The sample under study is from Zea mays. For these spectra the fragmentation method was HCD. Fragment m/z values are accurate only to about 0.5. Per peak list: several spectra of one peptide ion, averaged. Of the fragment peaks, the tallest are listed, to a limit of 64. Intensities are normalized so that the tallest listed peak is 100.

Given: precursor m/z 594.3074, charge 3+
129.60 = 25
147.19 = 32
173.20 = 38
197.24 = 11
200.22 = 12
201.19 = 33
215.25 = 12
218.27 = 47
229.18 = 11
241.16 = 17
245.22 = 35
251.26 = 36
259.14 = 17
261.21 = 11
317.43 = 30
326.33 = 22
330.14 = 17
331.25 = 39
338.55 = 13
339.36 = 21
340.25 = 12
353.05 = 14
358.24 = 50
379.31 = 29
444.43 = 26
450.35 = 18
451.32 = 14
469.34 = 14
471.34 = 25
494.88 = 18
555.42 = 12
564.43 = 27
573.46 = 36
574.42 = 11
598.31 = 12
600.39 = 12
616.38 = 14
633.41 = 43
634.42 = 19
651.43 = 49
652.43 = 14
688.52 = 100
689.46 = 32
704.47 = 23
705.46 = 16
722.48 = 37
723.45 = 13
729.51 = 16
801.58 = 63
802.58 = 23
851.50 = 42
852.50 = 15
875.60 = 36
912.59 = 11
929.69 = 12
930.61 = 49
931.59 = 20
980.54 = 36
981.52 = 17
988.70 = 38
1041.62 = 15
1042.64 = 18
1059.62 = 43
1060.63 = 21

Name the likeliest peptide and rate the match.
LHQANSAEELDELIAK
Confidence in the match: very strong, 99%

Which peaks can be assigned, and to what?
y1 at 147.19, y2-H2O at 200.22, y2 at 218.27, b2 at 251.26, b6++ at 326.33, y3 at 331.25, b3 at 379.31, y4 at 444.43, b4 at 450.35, y5-H2O at 555.42, b5 at 564.43, y5 at 573.46, y5 isotope at 574.42, b6-H2O at 633.41, b6 at 651.43, b6 isotope at 652.43, y6 at 688.52, y6 isotope at 689.46, b7-H2O at 704.47, b7 at 722.48, b7 isotope at 723.45, y7 at 801.58, y7 isotope at 802.58, b8 at 851.50, b8 isotope at 852.50, y8-H2O at 912.59, y8 at 930.61, y8 isotope at 931.59, b9 at 980.54, b9 isotope at 981.52, y9-H2O at 1041.62, y9-NH3 at 1042.64, y9 at 1059.62, y9 isotope at 1060.63

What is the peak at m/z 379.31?
At m/z 379.31: b3, corresponding to the first 3 residues (LHQ), charge 1+.

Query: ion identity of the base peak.
The annotation at m/z 688.52 is y6, which stands for the last 6 residues (DELIAK), charge 1+.